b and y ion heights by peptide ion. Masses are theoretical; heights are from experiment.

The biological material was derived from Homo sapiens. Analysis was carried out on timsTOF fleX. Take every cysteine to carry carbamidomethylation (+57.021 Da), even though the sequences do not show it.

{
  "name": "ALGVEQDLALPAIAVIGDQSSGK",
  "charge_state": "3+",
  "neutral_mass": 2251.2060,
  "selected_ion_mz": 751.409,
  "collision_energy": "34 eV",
  "productMz": [341.218, 378.198, 396.198, 445.733, 470.261, 506.257, 537.793, 598.320, 621.284, 621.838, 678.305, 678.380, 713.346, 791.389, 826.430, 890.458, 891.983, 897.468, 961.495, 1010.552, 1074.579, 1107.604, 1145.616, 1178.642, 1242.669, 1362.763],
  "height": [33, 44, 32, 22, 23, 43, 46, 38, 14, 37, 43, 24, 27, 100, 15, 37, 27, 25, 52, 43, 22, 16, 34, 29, 29, 51],
  "annotation": ["b4", "y4", "y8^2", "y9^2", "b5", "y5", "y11^2", "b6", "y6", "y13^2", "y7", "y14^2", "b7", "y8", "b8", "y9", "y18^2", "b9", "y10", "b10", "y11", "b11", "y12", "b12", "y13", "b14"]
}

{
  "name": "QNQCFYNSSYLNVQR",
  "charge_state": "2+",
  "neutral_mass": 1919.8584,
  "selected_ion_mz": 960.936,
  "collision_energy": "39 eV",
  "productMz": [303.178, 402.246, 516.289, 531.198, 629.373, 678.266, 792.436, 879.468, 966.500, 1042.405, 1080.543, 1243.607, 1292.500, 1390.675],
  "height": [82, 100, 93, 53, 34, 52, 64, 80, 33, 28, 81, 73, 63, 82],
  "annotation": ["y2", "y3", "y4", "b4", "y5", "b5", "y6", "y7", "y8", "b8", "y9", "y10", "b10", "y11"]
}

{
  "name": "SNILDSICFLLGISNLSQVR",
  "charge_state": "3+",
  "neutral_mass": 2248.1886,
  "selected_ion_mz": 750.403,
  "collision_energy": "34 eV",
  "productMz": [315.166, 402.246, 428.250, 489.278, 543.277, 543.817, 602.362, 630.309, 673.893, 716.405, 743.393, 803.437, 810.451, 903.424, 916.521, 968.022, 973.543, 1050.492, 1086.627, 1163.577, 1276.661, 1333.682],
  "height": [48, 46, 81, 40, 25, 75, 38, 100, 66, 59, 51, 64, 38, 10, 29, 49, 49, 38, 60, 37, 18, 30],
  "annotation": ["b3", "y3", "b4", "y4", "b5", "y10^2", "y5", "b6", "y12^2", "y6", "b7", "y7", "y14^2", "b8", "y8", "y17^2", "y9", "b9", "y10", "b10", "b11", "b12"]
}

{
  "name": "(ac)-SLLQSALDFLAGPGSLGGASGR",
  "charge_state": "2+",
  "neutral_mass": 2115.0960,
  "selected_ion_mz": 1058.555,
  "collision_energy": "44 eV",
  "productMz": [232.140, 243.134, 319.172, 356.218, 390.210, 484.277, 504.252, 571.309, 617.337, 642.346, 704.369, 755.430, 761.390, 858.443, 870.457, 915.464, 986.501, 1017.525, 1099.585, 1130.609, 1201.646, 1246.654, 1258.668, 1361.681, 1474.765, 1545.802],
  "height": [41, 46, 46, 98, 61, 69, 90, 47, 73, 40, 34, 92, 55, 83, 95, 100, 50, 48, 32, 32, 58, 65, 20, 20, 10, 37],
  "annotation": ["y2", "b2", "y3", "b3", "y4", "b4", "y6", "b5", "y7", "b6", "y8", "b7", "y9", "y10", "b8", "y11", "y12", "b9", "y13", "b10", "b11", "y14", "b12", "y15", "y16", "y17"]
}

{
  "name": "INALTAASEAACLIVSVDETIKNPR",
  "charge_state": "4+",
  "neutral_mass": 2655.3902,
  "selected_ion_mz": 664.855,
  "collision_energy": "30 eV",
  "productMz": [299.171, 386.215, 513.303, 514.310, 536.293, 579.809, 627.394, 629.344, 655.377, 685.886, 728.441, 742.409, 742.428, 822.443, 857.961, 871.452, 893.480, 942.489, 958.001, 972.511, 1001.517, 1013.526, 1072.554, 1123.078, 1158.611, 1257.680, 1286.641],
  "height": [29, 34, 18, 20, 30, 25, 22, 36, 32, 100, 23, 24, 41, 3, 35, 16, 29, 29, 16, 25, 13, 18, 41, 27, 18, 12, 10],
  "annotation": ["b3", "y3", "b5", "y4", "y9^2", "y10^2", "y5", "y11^2", "b7", "y12^2", "y6", "b8", "y13^2", "y14^2", "y15^2", "b9", "y16^2", "b10", "y17^2", "y8", "y18^2", "b11", "y20^2", "y21^2", "y10", "y11", "b13"]
}

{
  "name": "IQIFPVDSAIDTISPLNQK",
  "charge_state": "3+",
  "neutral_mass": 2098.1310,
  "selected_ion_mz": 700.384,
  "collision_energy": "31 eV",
  "productMz": [300.179, 343.695, 389.214, 400.237, 502.298, 502.302, 508.275, 564.817, 599.351, 599.355, 686.383, 701.365, 799.425, 799.467, 813.451, 872.959, 900.515, 929.501, 971.520, 993.531, 1015.542, 1084.604, 1128.626, 1401.722],
  "height": [80, 89, 53, 82, 62, 47, 48, 23, 57, 53, 100, 34, 59, 39, 29, 38, 46, 38, 61, 43, 38, 34, 35, 50],
  "annotation": ["y5^2", "y6^2", "y3", "y7^2", "y4", "b4", "y9^2", "y10^2", "y5", "b5", "y6", "y13^2", "y15^2", "y7", "b7", "y16^2", "y8", "y17^2", "b9", "y18^2", "y9", "b10", "y10", "y13"]
}

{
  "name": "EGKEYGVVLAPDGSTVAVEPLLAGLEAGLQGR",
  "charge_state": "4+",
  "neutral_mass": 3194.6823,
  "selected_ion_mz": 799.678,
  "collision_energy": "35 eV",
  "productMz": [232.140, 360.199, 365.696, 382.185, 422.238, 431.719, 444.209, 450.749, 473.283, 486.267, 488.261, 523.779, 530.305, 542.809, 572.306, 599.351, 601.342, 607.272, 629.819, 647.878, 658.330, 664.294, 701.846, 712.399, 730.384, 752.370, 761.933, 763.362, 797.452, 801.904, 837.423, 843.468, 846.986, 862.430, 886.957, 897.510, 900.490, 951.478, 969.536, 971.527, 975.515, 1000.005, 1027.050, 1046.552, 1056.547, 1075.576, 1084.611, 1111.095, 1113.089, 1143.604, 1148.607, 1167.637, 1177.118, 1197.695, 1258.631, 1294.748, 1298.181, 1315.653, 1333.700, 1402.685, 1423.790, 1503.733, 1522.859, 1673.838],
  "height": [9, 6, 11, 13, 16, 12, 6, 18, 13, 14, 32, 32, 62, 17, 10, 8, 100, 11, 9, 41, 8, 14, 9, 11, 77, 13, 9, 23, 17, 18, 25, 37, 11, 32, 12, 19, 73, 17, 6, 46, 21, 5, 6, 30, 30, 38, 24, 8, 11, 1, 7, 6, 32, 6, 4, 10, 8, 9, 7, 5, 8, 6, 9, 1],
  "annotation": ["y2", "y3", "y7^2", "b7^2", "y8^2", "b8^2", "b4", "y9^2", "y4", "y10^2", "b9^2", "b10^2", "y5", "y11^2", "b11^2", "y12^2", "y6", "b5", "b12^2", "y13^2", "b13^2", "b6", "b14^2", "y14^2", "y7", "b15^2", "y15^2", "b7", "y16^2", "b16^2", "b17^2", "y8", "y17^2", "b8", "b18^2", "y18^2", "y9", "b19^2", "y20^2", "y10", "b9", "b20^2", "y21^2", "b10", "b21^2", "y22^2", "y11", "y23^2", "b22^2", "b11", "b23^2", "y24^2", "b24^2", "y12", "b12", "y13", "b26^2", "b13", "b27^2", "b14", "y14", "b15", "y15", "b17"]
}

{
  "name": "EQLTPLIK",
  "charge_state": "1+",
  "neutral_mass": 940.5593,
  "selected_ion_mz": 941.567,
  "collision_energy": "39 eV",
  "productMz": [470.334, 472.240, 571.381, 682.377, 684.465, 795.461, 812.524],
  "height": [100, 76, 39, 48, 96, 26, 42],
  "annotation": ["y4", "b4", "y5", "b6", "y6", "b7", "y7"]
}

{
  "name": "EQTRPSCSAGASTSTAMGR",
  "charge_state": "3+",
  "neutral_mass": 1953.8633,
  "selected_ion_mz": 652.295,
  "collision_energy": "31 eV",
  "productMz": [362.176, 363.181, 430.190, 434.218, 473.706, 509.225, 515.257, 535.266, 537.735, 573.254, 622.298, 667.294, 672.288, 699.342, 720.814, 723.345, 810.377, 849.388, 859.373, 881.415, 913.418, 938.436, 946.405, 1009.473, 1017.442, 1074.463, 1096.505, 1145.500, 1232.532],
  "height": [48, 57, 8, 33, 61, 70, 42, 57, 88, 56, 69, 48, 36, 44, 30, 68, 100, 73, 23, 36, 78, 80, 34, 28, 35, 17, 44, 31, 36],
  "annotation": ["y7^2", "y3", "b7^2", "y4", "b8^2", "b9^2", "b4", "y5", "b10^2", "b11^2", "y6", "b13^2", "y14^2", "b6", "y15^2", "y7", "y8", "y17^2", "b7", "y9", "y18^2", "y10", "b8", "y11", "b9", "b10", "y12", "b11", "b12"]
}

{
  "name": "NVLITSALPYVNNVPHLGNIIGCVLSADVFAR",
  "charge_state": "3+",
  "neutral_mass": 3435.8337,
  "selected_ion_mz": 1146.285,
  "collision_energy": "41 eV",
  "productMz": [440.287, 678.357, 812.488, 878.473, 909.540, 1171.672, 1194.594, 1313.184, 1405.245, 1448.760],
  "height": [100, 79, 55, 81, 14, 26, 53, 100, 35, 90],
  "annotation": ["b4", "y6", "b8", "y8", "b9", "b11", "y11", "y24^2", "y26^2", "y27^2"]
}

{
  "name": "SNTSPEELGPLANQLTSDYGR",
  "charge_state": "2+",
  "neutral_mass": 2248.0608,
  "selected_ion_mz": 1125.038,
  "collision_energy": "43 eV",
  "productMz": [395.204, 510.231, 597.263, 616.257, 698.310, 745.300, 811.394, 858.384, 915.405, 1053.496, 1124.533, 1125.542, 1334.670, 1438.681],
  "height": [25, 14, 38, 32, 14, 30, 28, 28, 11, 27, 57, 100, 14, 17],
  "annotation": ["y3", "y4", "y5", "b6", "y6", "b7", "y7", "b8", "b9", "y9", "y10", "b11", "y12", "b14"]
}